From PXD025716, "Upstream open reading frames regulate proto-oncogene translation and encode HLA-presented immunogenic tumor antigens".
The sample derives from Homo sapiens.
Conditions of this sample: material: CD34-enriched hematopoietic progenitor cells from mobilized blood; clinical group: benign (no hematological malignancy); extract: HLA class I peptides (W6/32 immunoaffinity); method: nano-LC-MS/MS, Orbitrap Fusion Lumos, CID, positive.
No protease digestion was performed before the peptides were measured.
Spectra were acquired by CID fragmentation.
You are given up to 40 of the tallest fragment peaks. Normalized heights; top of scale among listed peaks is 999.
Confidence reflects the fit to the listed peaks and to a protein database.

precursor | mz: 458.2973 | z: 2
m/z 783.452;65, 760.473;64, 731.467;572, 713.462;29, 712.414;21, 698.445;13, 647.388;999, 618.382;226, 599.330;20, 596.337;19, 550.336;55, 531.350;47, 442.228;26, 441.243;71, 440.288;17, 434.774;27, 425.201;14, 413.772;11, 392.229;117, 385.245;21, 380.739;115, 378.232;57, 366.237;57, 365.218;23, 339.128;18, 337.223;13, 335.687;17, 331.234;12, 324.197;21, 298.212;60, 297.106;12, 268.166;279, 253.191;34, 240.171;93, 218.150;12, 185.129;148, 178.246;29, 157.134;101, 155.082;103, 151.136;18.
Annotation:
a2 157.13
b2 185.13
y2 218.15
b3 298.21
y3 331.23
y7^2 366.24
b4 385.25
y8-H2O^2 413.77
y5 531.35
y6 618.38
b7 698.45
y7-H2O 713.46
y7 731.47
Peptide call: ALLSSILAK
Certainty: 0.99
Other candidates: nothing close
Mods: none; Formula: C42H78N10O12; Precursor mass error: -0.0 ppm; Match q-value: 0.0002; Precursor neutral mass: 914.580 Da; Order taken from the database: A1-L2, S5-I6, A8-K9
Probable second peptide in the scan: GPLPPHLAL (2+, m/z 457.78): b2 155.08, b3 268.17, b4 365.22, y5 550.34, b6 599.33, y6 647.39, b7 712.41, y7 760.47, b8 783.45